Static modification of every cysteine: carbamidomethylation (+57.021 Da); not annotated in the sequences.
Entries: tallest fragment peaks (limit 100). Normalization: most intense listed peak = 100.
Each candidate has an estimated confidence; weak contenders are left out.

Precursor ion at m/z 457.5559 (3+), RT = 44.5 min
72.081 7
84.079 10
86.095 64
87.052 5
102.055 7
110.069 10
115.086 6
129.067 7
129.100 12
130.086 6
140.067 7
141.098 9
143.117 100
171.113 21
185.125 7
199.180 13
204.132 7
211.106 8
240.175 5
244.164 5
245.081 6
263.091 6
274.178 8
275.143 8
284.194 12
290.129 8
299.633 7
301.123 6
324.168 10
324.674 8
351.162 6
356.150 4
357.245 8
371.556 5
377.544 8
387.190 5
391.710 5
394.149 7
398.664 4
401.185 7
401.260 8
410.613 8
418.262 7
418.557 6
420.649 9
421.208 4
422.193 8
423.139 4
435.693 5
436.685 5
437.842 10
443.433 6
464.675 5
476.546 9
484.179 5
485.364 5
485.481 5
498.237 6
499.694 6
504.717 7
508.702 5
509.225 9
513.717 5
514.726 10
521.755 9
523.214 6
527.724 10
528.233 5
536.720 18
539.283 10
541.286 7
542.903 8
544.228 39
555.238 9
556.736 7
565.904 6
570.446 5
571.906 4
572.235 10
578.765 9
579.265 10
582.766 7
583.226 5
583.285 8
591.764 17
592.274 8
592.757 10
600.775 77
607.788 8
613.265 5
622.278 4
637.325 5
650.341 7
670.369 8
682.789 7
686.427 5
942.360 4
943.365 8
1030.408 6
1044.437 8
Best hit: no peptide assigned
Neutral mass: 1369.646 Da

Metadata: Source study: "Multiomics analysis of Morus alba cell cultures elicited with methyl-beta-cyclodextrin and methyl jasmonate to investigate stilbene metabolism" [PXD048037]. Species sampled: Morus alba. Recorded for this sample: material: suspension culture cells; extract: total protein, phenol extraction, tryptic digest. Proteins were digested with trypsin. Acquired on 6550 iFunnel Q-TOF LC/MS with CID.